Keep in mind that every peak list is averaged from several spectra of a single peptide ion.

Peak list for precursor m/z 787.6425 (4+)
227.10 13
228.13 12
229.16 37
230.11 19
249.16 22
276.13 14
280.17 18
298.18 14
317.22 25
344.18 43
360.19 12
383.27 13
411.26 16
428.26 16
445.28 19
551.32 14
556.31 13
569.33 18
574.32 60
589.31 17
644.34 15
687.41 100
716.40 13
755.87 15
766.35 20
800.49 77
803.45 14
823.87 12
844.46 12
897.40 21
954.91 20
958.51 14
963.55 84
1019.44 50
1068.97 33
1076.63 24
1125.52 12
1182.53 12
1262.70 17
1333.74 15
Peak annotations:
y3 317.22
y4 445.28
y5 574.32
y6 687.41
y7 800.49
y8 963.55
y9 1076.63
y11 1262.70
y12 1333.74
b3 298.18
b4 411.26
b6 569.33
b7 716.40
b8 844.46
b9 958.51
y5-H2O 556.31
b3-H2O 280.17
b6-H2O 551.32
a4 383.27
internal FQ 276.13
internal PIGTFQ 644.34
Candidate peptides:
1. ISPIGTFQNTDNGPNEEADALYLIEQLGK [0.99]
Modified residues: none; Calculated mass: 3146.5408 Da; Order taken from the database: I1-P3, G5-T6, T10-E17, D19-A20, L27-K29

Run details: The sample under study is from Escherichia coli. Ions fragmented via HCD.